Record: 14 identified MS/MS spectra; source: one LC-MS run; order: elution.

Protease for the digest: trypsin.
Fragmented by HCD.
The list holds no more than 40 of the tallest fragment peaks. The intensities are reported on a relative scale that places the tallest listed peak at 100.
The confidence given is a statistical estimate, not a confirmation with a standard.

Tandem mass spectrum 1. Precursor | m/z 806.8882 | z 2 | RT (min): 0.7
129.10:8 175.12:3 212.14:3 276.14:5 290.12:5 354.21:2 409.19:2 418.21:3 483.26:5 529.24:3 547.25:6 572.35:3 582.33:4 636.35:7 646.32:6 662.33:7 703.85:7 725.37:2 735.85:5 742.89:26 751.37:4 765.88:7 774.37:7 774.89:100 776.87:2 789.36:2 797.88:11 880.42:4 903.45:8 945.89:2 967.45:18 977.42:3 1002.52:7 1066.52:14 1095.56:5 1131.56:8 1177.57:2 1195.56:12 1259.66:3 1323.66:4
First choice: AAM(+15.99)KEVSEDKVM(+15.99)SR
ID confidence: almost certain
Lower-ranked matches: nothing close
Peak assignments: y1 at 175.12, b3 at 290.12, b4-CH4SO at 354.21, y3 at 409.19, b4 at 418.21, b5-CH4SO at 483.26, b5-H2O at 529.24, b5 at 547.25, y5-CH4SO at 572.35, b6-CH4SO at 582.33, y5 at 636.35, b6 at 646.32, y11^2 at 662.33, y12-CH4SO^2 at 703.85, y12^2 at 735.85, y6 at 751.37, parent-CH4SO^2 at 774.89, parent-H2O^2 at 797.88, y7 at 880.42, y8-CH4SO at 903.45, y8 at 967.45, b9 at 977.42, y9-CH4SO at 1002.52, y9 at 1066.52, y10-CH4SO at 1131.56, y10 at 1195.56, y11-CH4SO at 1259.66, y11 at 1323.66

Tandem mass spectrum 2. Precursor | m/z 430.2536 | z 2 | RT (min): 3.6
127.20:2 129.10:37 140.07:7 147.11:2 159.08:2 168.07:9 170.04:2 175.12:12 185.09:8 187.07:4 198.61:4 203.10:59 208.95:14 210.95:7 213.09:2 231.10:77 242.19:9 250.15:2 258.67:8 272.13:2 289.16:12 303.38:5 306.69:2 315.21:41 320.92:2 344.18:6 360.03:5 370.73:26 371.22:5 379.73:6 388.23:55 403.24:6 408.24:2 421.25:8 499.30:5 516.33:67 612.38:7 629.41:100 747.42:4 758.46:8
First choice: TELKVNR
ID confidence: almost certain
Lower-ranked matches: nothing close
Peak assignments: y1 at 175.12, a2 at 203.10, b2-H2O at 213.09, b2 at 231.10, LK internal at 242.19, y4-NH3^2 at 250.15, y4^2 at 258.67, y2-NH3 at 272.13, y2 at 289.16, y5-NH3^2 at 306.69, y5^2 at 315.21, b3 at 344.18, y6-H2O^2 at 370.73, y6-NH3^2 at 371.22, y6^2 at 379.73, y3 at 388.23, parent-H2O^2 at 421.25, y4-NH3 at 499.30, y4 at 516.33, y5-NH3 at 612.38, y5 at 629.41, y6 at 758.46

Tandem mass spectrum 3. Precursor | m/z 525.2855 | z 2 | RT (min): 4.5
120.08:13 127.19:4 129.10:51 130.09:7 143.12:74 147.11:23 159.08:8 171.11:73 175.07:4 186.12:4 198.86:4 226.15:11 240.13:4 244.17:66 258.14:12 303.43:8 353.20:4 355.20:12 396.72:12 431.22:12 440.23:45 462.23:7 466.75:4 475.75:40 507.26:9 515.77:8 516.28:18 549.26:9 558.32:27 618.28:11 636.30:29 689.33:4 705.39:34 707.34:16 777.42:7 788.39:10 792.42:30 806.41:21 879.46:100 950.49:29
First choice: VASSFGKEPK
ID confidence: almost certain
Lower-ranked matches: nothing close
Peak assignments: Imm-F at 120.08, y1-H2O at 129.10, y1-NH3 at 130.09, a2 at 143.12, y1 at 147.11, AS internal at 159.08, b2 at 171.11, SS internal at 175.07, GK internal at 186.12, y2-H2O at 226.15, b3-H2O at 240.13, y2 at 244.17, b3 at 258.14, y6^2 at 353.20, y3-H2O at 355.20, y7^2 at 396.72, y8-H2O^2 at 431.22, y8^2 at 440.23, FGKE internal at 462.23, y9-H2O^2 at 466.75, y9^2 at 475.75, parent-H2O^2 at 516.28, b6 at 549.26, y5 at 558.32, y6 at 705.39, b8-H2O at 788.39, y7 at 792.42, b8 at 806.41, y8 at 879.46, y9 at 950.49

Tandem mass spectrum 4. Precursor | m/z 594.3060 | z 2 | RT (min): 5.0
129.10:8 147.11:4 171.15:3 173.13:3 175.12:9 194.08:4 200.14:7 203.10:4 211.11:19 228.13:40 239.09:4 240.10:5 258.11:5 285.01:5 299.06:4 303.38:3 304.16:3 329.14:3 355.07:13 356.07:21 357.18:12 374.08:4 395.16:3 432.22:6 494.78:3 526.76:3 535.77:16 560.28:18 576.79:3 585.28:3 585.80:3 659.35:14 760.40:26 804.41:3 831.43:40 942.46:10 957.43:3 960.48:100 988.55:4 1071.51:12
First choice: VQEATVQQER
ID confidence: almost certain
Lower-ranked matches: nothing close
Peak assignments: y1 at 175.12, a2 at 200.14, b2-NH3 at 211.11, b2 at 228.13, QE-H2O internal at 240.10, QE internal at 258.11, y2 at 304.16, QEA internal at 329.14, b3 at 357.18, y3 at 432.22, y9-H2O^2 at 535.77, y4 at 560.28, y5 at 659.35, y6 at 760.40, y7 at 831.43, y8-H2O at 942.46, y8 at 960.48, y9-NH3 at 1071.51

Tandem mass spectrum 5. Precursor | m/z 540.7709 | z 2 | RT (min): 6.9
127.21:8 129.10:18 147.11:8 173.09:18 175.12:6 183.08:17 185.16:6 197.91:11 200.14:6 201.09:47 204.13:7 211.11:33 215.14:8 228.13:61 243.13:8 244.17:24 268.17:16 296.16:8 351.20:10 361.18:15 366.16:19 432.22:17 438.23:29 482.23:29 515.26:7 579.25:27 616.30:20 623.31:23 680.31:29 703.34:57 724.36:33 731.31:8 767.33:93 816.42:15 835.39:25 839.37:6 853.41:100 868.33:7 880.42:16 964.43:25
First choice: VQETGQSFGK
ID confidence: almost certain
Lower-ranked matches: nothing close
Peak assignments: y1-H2O at 129.10, y1 at 147.11, a2 at 200.14, y2 at 204.13, b2-NH3 at 211.11, b2 at 228.13, y3 at 351.20, y4 at 438.23, y9-H2O^2 at 482.23, y6 at 623.31, y7 at 724.36, y8-H2O at 835.39, y8 at 853.41, y9-NH3 at 964.43
Looks chimeric with: EAISTM(+15.99)AGER [z=2] - y1 at 175.12, b2 at 201.09, y3 at 361.18, y4 at 432.22, y6 at 680.31, y7 at 767.33, y8 at 880.42

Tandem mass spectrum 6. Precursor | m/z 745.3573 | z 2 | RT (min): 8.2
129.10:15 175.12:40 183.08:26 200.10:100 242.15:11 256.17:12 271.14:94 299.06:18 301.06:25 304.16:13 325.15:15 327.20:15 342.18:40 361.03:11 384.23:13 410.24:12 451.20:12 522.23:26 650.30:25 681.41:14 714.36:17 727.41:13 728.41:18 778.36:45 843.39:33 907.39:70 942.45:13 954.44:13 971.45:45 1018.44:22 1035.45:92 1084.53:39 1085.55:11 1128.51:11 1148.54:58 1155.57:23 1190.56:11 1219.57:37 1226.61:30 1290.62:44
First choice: AQAALQEQQAM(+15.99)ER
ID confidence: almost certain
Lower-ranked matches: nothing close
Peak assignments: y1 at 175.12, b2-NH3 at 183.08, b2 at 200.10, LQ internal at 242.15, AAL internal at 256.17, b3 at 271.14, y2 at 304.16, b4-NH3 at 325.15, b4 at 342.18, QAAL internal at 384.23, y3 at 451.20, y4 at 522.23, y5 at 650.30, y6-CH4SO at 714.36, y6 at 778.36, y7 at 907.39, y8-CH4SO at 971.45, y8-NH3 at 1018.44, y8 at 1035.45, y9-CH4SO at 1084.53, y9 at 1148.54, y10-CH4SO at 1155.57, y10 at 1219.57, y11-CH4SO at 1226.61, y11 at 1290.62

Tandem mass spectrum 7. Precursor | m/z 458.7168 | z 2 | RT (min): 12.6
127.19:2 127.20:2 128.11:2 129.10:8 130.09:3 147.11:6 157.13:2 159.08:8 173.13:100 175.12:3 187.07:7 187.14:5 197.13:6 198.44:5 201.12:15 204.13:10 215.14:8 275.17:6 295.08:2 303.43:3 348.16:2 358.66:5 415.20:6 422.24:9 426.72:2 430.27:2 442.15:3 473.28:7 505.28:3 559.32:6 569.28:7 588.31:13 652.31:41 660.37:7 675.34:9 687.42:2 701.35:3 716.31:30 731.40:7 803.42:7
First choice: SIM(+15.99)M(+15.99)FAGK
ID confidence: almost certain
Lower-ranked matches: nothing close
Peak assignments: y1-H2O at 129.10, y1-NH3 at 130.09, y1 at 147.11, a2 at 173.13, b2 at 201.12, y2 at 204.13, y3 at 275.17, M(+15.99)M(+15.99) internal at 295.08, b3 at 348.16, y6^2 at 358.66, y7^2 at 415.20, y4 at 422.24, parent-CH4SO^2 at 426.72, M(+15.99)M(+15.99)F internal at 442.15, y5-CH4SO at 505.28, y5 at 569.28, y6-CH4SO at 652.31, y6 at 716.31

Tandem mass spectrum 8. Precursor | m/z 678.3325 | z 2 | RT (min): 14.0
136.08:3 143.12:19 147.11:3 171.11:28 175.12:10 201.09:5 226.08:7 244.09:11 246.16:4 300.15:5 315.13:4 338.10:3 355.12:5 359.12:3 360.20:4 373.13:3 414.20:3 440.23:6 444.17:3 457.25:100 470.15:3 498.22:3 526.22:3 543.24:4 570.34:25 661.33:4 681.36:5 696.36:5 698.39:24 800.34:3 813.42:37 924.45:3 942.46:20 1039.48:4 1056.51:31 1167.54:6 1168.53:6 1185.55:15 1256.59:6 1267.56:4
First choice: VAENEDQLPNAR
ID confidence: almost certain
Lower-ranked matches: nothing close
Peak assignments: a2 at 143.12, b2 at 171.11, y1 at 175.12, AE internal at 201.09, EN-H2O internal at 226.08, EN internal at 244.09, y2 at 246.16, b3 at 300.15, AEN internal at 315.13, ENE-H2O internal at 355.12, NED internal at 359.12, y3 at 360.20, ENE internal at 373.13, b4 at 414.20, y4-NH3 at 440.23, AENE internal at 444.17, y4 at 457.25, b5-NH3 at 526.22, b5 at 543.24, y5 at 570.34, y6-NH3 at 681.36, y6 at 698.39, y7 at 813.42, y8-H2O at 924.45, y8 at 942.46, y9-NH3 at 1039.48, y9 at 1056.51, y10-H2O at 1167.54, y10-NH3 at 1168.53, y10 at 1185.55, y11 at 1256.59

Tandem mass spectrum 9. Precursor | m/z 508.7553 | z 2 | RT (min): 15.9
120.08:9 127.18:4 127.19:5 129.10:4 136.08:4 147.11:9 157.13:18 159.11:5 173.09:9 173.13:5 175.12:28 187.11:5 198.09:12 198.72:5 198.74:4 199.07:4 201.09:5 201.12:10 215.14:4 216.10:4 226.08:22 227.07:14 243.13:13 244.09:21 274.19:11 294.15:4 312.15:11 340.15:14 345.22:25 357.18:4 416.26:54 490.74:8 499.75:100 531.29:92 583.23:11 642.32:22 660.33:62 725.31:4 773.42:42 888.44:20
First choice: QDLEDAAVR
ID confidence: almost certain
Lower-ranked matches: nothing close
Peak assignments: y1 at 175.12, LE-CO internal at 215.14, a2 at 216.10, b2-H2O at 226.08, b2-NH3 at 227.07, LE internal at 243.13, b2 at 244.09, y2 at 274.19, b3-NH3 at 340.15, y3 at 345.22, b3 at 357.18, y4 at 416.26, parent-H2O^2 at 499.75, y5 at 531.29, b5-H2O at 583.23, y6-H2O at 642.32, y6 at 660.33, b7-H2O at 725.31, y7 at 773.42, y8 at 888.44

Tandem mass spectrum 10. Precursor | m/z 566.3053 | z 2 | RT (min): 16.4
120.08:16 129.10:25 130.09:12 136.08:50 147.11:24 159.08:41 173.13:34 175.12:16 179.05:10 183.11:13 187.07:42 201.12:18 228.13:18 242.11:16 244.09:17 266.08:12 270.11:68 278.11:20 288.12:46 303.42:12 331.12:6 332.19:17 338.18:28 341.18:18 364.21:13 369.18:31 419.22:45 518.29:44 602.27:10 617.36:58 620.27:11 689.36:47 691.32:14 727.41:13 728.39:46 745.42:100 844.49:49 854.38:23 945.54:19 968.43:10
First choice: DATVQVVSGQK
ID confidence: almost certain
Lower-ranked matches: nothing close
Peak assignments: y1-H2O at 129.10, y1-NH3 at 130.09, y1 at 147.11, a2 at 159.08, TV-CO internal at 173.13, TV-H2O internal at 183.11, b2 at 187.07, TV internal at 201.12, VQ internal at 228.13, b3-H2O at 270.11, b3 at 288.12, y3 at 332.19, y7-H2O^2 at 364.21, b4-H2O at 369.18, y4 at 419.22, y5 at 518.29, y6 at 617.36, y7-H2O at 727.41, y7-NH3 at 728.39, y7 at 745.42, y8 at 844.49, y9 at 945.54

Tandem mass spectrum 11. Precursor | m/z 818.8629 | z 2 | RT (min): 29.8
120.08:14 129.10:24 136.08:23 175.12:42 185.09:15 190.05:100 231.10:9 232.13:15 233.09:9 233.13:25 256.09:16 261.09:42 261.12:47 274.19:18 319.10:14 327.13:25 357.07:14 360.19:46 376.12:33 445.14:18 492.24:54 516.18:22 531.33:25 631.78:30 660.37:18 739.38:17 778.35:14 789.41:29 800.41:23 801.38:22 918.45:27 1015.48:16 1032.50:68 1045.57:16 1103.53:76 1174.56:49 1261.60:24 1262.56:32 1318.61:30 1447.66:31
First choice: (+42.01)-M(+15.99)EGSAANEEESGLVR
ID confidence: almost certain
Lower-ranked matches: nothing close
Peak assignments: y1 at 175.12, b1 at 190.05, y2 at 274.19, b2 at 319.10, b3 at 376.12, b4-H2O at 445.14, b5-H2O at 516.18, y5 at 531.33, y6 at 660.37, y7 at 789.41, y8 at 918.45, y9-NH3 at 1015.48, y9 at 1032.50, y10 at 1103.53, y11 at 1174.56, y12 at 1261.60, y13 at 1318.61, y14 at 1447.66

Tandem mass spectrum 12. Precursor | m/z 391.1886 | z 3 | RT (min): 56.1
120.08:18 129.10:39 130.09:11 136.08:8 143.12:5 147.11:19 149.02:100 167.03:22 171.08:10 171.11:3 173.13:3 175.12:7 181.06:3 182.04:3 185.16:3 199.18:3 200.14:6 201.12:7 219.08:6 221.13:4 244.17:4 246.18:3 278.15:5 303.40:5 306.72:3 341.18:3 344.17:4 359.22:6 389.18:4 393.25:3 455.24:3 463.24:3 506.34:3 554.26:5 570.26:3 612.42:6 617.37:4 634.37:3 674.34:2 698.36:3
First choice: DM(+15.99)NLKFEMK
ID confidence: highly likely
Lower-ranked matches: DMNLKFEM(+15.99)K [less likely]
Too few site-determining ions to place the modification firmly.
Peak assignments for the first candidate: Imm-F at 120.08, y1-H2O at 129.10, y1-NH3 at 130.09, y1 at 147.11, y2 at 278.15, y3-H2O at 389.18, y7^2 at 455.24, y4 at 554.26

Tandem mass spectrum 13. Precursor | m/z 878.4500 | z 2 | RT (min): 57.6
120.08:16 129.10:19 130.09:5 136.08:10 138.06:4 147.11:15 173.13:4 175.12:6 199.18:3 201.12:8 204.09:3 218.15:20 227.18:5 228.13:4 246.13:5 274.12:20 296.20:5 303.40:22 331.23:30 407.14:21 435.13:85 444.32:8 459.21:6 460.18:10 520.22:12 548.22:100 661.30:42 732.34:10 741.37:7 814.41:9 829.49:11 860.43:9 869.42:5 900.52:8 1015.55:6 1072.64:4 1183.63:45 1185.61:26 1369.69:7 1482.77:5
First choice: IC(+57.02)LGEPADAPLVQSGTK
ID confidence: highly likely
Lower-ranked matches: nothing close
Peak assignments: y1-H2O at 129.10, y1-NH3 at 130.09, y1 at 147.11, a2 at 246.13, b2 at 274.12, C(+57.02)LGE internal at 460.18, b7 at 741.37, y8 at 829.49, y9 at 900.52, y10 at 1015.55, y12 at 1183.63, y14 at 1369.69, y15 at 1482.77

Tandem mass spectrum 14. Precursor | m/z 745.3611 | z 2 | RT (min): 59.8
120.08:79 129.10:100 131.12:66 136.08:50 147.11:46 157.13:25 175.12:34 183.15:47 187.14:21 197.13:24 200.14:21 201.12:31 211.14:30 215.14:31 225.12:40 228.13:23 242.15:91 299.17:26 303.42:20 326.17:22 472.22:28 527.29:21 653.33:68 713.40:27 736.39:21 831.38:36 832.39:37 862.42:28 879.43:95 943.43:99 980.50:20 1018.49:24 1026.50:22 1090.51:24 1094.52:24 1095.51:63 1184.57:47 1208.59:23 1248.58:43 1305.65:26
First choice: LQGTFPM(+15.99)YFNGAK
ID confidence: highly likely
Lower-ranked matches: nothing close
Peak assignments: Imm-F at 120.08, y1-H2O at 129.10, Imm-Y at 136.08, y1 at 147.11, y2-H2O at 200.14, y2-NH3 at 201.12, b2-NH3 at 225.12, b2 at 242.15, b3 at 299.17, y8^2 at 472.22, y8-CH4SO at 879.43, y8 at 943.43, y9-CH4SO at 1026.50, y9 at 1090.51, y11-CH4SO at 1184.57, y11 at 1248.58